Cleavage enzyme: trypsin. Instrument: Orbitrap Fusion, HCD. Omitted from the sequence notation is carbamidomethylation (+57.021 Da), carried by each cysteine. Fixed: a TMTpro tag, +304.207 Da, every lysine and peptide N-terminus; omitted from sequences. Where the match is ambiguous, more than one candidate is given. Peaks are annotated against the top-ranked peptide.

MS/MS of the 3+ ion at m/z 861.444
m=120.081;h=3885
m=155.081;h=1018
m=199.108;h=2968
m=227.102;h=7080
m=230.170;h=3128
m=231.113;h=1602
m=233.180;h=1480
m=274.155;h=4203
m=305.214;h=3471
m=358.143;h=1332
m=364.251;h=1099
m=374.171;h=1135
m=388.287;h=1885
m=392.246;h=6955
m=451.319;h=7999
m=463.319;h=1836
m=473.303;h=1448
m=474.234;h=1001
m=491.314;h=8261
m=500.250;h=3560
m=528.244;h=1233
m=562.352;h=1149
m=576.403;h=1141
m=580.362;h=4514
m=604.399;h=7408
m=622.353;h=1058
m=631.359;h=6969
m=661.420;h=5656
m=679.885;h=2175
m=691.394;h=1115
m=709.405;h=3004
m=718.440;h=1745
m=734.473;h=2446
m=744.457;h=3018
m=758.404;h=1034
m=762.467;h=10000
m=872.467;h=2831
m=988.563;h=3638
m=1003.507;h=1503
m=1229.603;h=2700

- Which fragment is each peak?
  451.319 [y1], 580.362 [y2], 709.405 [y3], 872.467 [y4], 1003.507 [y5], 1229.603 [y7], 392.246 [b1], 491.314 [b2], 604.399 [b3], 661.420 [b4], 762.467 [b5], 988.563 [b7], 562.352 [y2-H2O], 691.394 [y3-H2O], 473.303 [b2-H2O], 744.457 [b5-H2O], 364.251 [a1], 463.319 [a2], 576.403 [a3], 734.473 [a5], 199.108 [internal TP], 227.102 [internal PE], 358.143 [internal PEM], 374.171 [internal PEF], 120.081 [F immonium], 305.214 [intact tag]

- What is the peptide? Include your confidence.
  SVIGTPEFM(+15.99)APEMYEEK
Certainty: 0.90
Other possibilities: nothing close

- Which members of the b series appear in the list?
  b1, b2, b3, b4, b5 and b7.

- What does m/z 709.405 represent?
  The peak at m/z 709.405 is the ion y3, which here means the last 3 residues (EEK), charge 1+.

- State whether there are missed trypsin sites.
  No.